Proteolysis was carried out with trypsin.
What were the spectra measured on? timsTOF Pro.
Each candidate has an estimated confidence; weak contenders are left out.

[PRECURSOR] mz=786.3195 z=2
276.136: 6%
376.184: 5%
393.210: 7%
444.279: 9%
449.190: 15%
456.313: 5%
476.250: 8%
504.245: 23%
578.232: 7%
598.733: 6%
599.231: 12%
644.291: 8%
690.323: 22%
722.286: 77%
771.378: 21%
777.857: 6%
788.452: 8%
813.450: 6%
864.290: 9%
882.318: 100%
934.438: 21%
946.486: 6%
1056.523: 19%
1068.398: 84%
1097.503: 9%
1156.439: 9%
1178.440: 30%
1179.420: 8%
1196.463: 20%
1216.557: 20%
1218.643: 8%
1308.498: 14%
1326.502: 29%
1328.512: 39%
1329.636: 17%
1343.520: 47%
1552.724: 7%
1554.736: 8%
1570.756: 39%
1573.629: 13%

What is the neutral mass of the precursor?
Computed: 1570.624 Da. Method: (m/z − 1.00728) × 2.

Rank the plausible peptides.
1. DIFQWC(+57.02)GSEC(+57.02)NR [high]

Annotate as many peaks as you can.
  276.136 internal FQ
  376.184 b3
  449.190 y3
  476.250 a4
  504.245 b4
  578.232 y4
  598.733 y9^2
  690.323 b5
  722.286 y6
  882.318 y7
  1068.398 y8
  1178.440 y9-H2O
  1179.420 y9-NH3
  1196.463 y9
  1326.502 y10-NH3
  1343.520 y10

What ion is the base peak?
The ion y7 gives the peak at m/z 882.318; it corresponds to the last 7 residues (CGSECNR), charge 1+.

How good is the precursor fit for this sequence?
Taking 786.3219 as the calculated m/z, the error equals -3.1 ppm.